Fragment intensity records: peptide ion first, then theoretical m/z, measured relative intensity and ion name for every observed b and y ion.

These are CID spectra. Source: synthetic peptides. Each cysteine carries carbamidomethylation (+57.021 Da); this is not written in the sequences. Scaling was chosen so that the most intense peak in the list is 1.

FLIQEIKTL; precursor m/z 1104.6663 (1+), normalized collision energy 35
973.572:1.00 [b8] 744.429:0.45 [b6] 631.345:0.36 [b5] 872.524:0.12 [b7] 603.371:0.11 [y5] 474.329:0.06 [y4]
844.514:0.05 [y7] 502.302:0.04 [b4] 731.430:0.04 [y6] 374.244:0.03 [b3] 361.245:0.01 [y3]

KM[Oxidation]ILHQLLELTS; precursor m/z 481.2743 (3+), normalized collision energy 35
668.886:1.00 [b11 2+] 618.363:0.25 [b10 2+] 561.821:0.05 [b9 2+] 384.215:0.04 [b6 2+] 207.098:0.02 [y2] 657.360:0.02 [y11 2+]
440.757:0.02 [b7 2+] 639.365:0.02 [b5] 320.182:0.02 [y3] 320.186:0.02 [b5 2+] 497.299:0.02 [b8 2+] 502.306:0.01 [b4]
449.224:0.01 [y4] 389.222:0.01 [b3] 195.114:0.01 [b3 2+] 767.423:0.01 [b6] 527.301:0.01 [y9 2+] 675.392:0.01 [y6]
276.138:0.01 [b2] 803.451:0.01 [y7] 880.507:0.01 [b7] 993.591:0.01 [b8] 1122.634:0.01 [b9] 1053.594:0.01 [y9]
940.510:0.01 [y8]

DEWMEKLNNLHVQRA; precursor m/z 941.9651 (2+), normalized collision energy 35
884.452:1.00 [y14 2+] 897.441:0.61 [b14 2+] 932.418:0.47 [b7] 837.469:0.24 [y7] 819.930:0.23 [y13 2+] 610.342:0.18 [y5]
951.512:0.16 [y8] 723.426:0.11 [y6] 473.283:0.09 [y4] 431.156:0.07 [b3] 819.334:0.07 [b6] 819.391:0.07 [b13 2+]
755.361:0.07 [b12 2+] 726.891:0.06 [y12 2+] 691.239:0.06 [b5] 374.215:0.06 [y3] 596.849:0.06 [y10 2+] 562.197:0.05 [b4]
661.370:0.03 [y11 2+] 637.298:0.03 [b10 2+] 419.238:0.02 [y7 2+] 476.260:0.01 [y8 2+]

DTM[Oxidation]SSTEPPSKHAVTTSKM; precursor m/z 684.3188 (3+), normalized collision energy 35
642.342:1.00 [y12 2+] 666.349:0.89 [y6] 844.420:0.88 [y16 2+] 657.785:0.43 [b12 2+] 917.937:0.34 [y17 2+] 757.388:0.33 [y14 2+]
951.449:0.33 [b18 2+] 800.904:0.28 [y15 2+] 567.281:0.25 [y5] 768.272:0.20 [b7] 593.816:0.17 [y11 2+] 737.386:0.15 [y7]
639.229:0.15 [b6] 874.445:0.14 [y8] 843.886:0.12 [b16 2+] 865.324:0.10 [b8] 887.402:0.10 [b17 2+] 589.256:0.10 [b11 2+]
742.838:0.10 [b14 2+] 451.149:0.09 [b4] 545.290:0.08 [y10 2+] 365.185:0.07 [y3] 369.197:0.06 [y7 2+] 466.233:0.05 [y4]
793.362:0.05 [b15 2+] 501.774:0.05 [y9 2+] 217.082:0.05 [b2] 1002.540:0.04 [y9] 538.181:0.04 [b5] 1089.572:0.04 [y10]
962.377:0.04 [b9] 968.461:0.04 [y18 2+] 437.726:0.03 [y8 2+] 278.153:0.03 [y2] 364.117:0.03 [b3] 1283.678:0.02 [y12]
1049.409:0.02 [b10] 1186.625:0.02 [y11] 1484.669:0.01 [b14] 1177.504:0.01 [b11] 284.144:0.01 [y5 2+] 1385.600:0.01 [b13]

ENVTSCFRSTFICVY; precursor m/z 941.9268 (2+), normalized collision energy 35
851.390:1.00 [b14 2+] 1442.673:0.81 [b12] 801.856:0.45 [b13 2+] 802.380:0.45 [y6] 1329.589:0.30 [b11] 441.180:0.29 [y3]
1182.521:0.15 [b10] 877.405:0.11 [y14 2+] 838.340:0.11 [b7] 770.850:0.11 [y12 2+] 554.264:0.10 [y4] 994.441:0.08 [b8]
889.412:0.07 [y7] 1045.514:0.06 [y8] 1352.613:0.06 [y10] 1192.582:0.06 [y9] 701.333:0.06 [y5] 1540.692:0.06 [y12]
721.840:0.06 [b12 2+] 1081.473:0.05 [b9] 1439.645:0.05 [y11] 820.384:0.05 [y13 2+] 665.298:0.04 [b11 2+] 1602.704:0.04 [b13]
691.272:0.03 [b6] 444.209:0.02 [b4] 343.161:0.01 [b3] 531.241:0.01 [b5] 1639.761:0.01 [y13] 541.240:0.01 [b9 2+]
523.260:0.01 [y8 2+] 720.326:0.01 [y11 2+] 281.150:0.01 [y2]

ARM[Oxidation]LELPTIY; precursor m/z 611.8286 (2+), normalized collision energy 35
730.392:1.00 [b6] 521.292:0.92 [b9 2+] 493.266:0.89 [y4] 928.492:0.24 [b8] 464.750:0.14 [b8 2+] 617.308:0.13 [b5]
295.165:0.12 [y2] 1041.576:0.11 [b9] 488.265:0.03 [b4] 414.226:0.03 [b7 2+] 182.081:0.02 [y1] 827.444:0.02 [b7]
396.213:0.01 [y3] 735.392:0.01 [y6] 228.146:0.01 [b2] 606.350:0.01 [y5] 375.181:0.01 [b3] 995.512:0.01 [y8]
576.310:0.01 [y9 2+] 848.476:0.01 [y7] 365.699:0.01 [b6 2+] 309.157:0.01 [b5 2+] 1151.613:0.01 [y9]

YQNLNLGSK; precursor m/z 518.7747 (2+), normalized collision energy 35
745.420:1.00 [y7] 292.129:0.42 [b2] 746.383:0.24 [b6] 631.377:0.13 [y6] 437.243:0.10 [y8 2+] 404.250:0.08 [y4]
291.166:0.07 [y3] 316.192:0.06 [y6 2+] 406.172:0.06 [b3] 373.214:0.05 [y7 2+] 890.437:0.05 [b8] 633.299:0.03 [b5]
234.145:0.03 [y2] 873.479:0.03 [y8] 803.405:0.01 [b7] 147.113:0.01 [y1]

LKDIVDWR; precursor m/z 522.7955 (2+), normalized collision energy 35
361.198:1.00 [y2] 684.393:0.72 [b6] 803.405:0.71 [y6] 575.294:0.16 [y4] 242.186:0.13 [b2] 688.378:0.13 [y5]
466.253:0.11 [y7 2+] 470.297:0.10 [b4] 476.225:0.08 [y3] 357.213:0.07 [b3] 569.366:0.05 [b5] 870.472:0.01 [b7]
175.119:0.01 [y1] 931.500:0.01 [y7] 435.740:0.01 [b7 2+] 342.700:0.01 [b6 2+] 285.186:0.01 [b5 2+] 402.206:0.01 [y6 2+]

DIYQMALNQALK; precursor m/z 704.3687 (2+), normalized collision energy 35
686.420:1.00 [y6] 651.281:0.15 [b5] 573.336:0.12 [y5] 590.313:0.05 [y10 2+] 888.497:0.05 [y8] 1261.625:0.04 [b11]
260.197:0.03 [y2] 1148.541:0.03 [b10] 459.293:0.03 [y4] 835.402:0.02 [b7] 520.240:0.02 [b4] 331.234:0.02 [y3]
757.457:0.02 [y7] 1016.556:0.02 [y9] 722.318:0.01 [b6] 229.118:0.01 [b2] 392.182:0.01 [b3] 379.232:0.01 [y7 2+]
1179.619:0.01 [y10] 1077.503:0.01 [b9] 949.445:0.01 [b8] 1292.703:0.01 [y11]

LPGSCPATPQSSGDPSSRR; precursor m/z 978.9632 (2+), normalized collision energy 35
1355.590:1.00 [b14] 602.337:0.97 [y5] 873.895:0.51 [y17 2+] 784.366:0.10 [b8] 845.384:0.07 [y16 2+] 721.853:0.06 [y14 2+]
948.449:0.05 [y9] 1782.807:0.04 [b18] 683.318:0.03 [b7] 922.421:0.03 [y18 2+] 1173.561:0.02 [y11] 587.284:0.02 [y11 2+]
1442.698:0.02 [y14] 1274.608:0.02 [y12] 673.326:0.02 [y13 2+] 515.228:0.01 [b5] 881.419:0.01 [b9] 891.907:0.01 [b18 2+]
1009.477:0.01 [b10] 1096.509:0.01 [b11] 861.417:0.01 [y8] 612.281:0.01 [b6] 474.728:0.01 [y9 2+] 1183.541:0.01 [b12]
1240.563:0.01 [b13] 505.284:0.01 [y4] 717.364:0.01 [y6] 538.758:0.01 [y10 2+] 331.220:0.01 [y2] 1746.782:0.01 [y17]
637.808:0.01 [y12 2+] 1689.761:0.01 [y16] 1345.646:0.01 [y13] 1626.706:0.01 [b17] 774.385:0.01 [y7]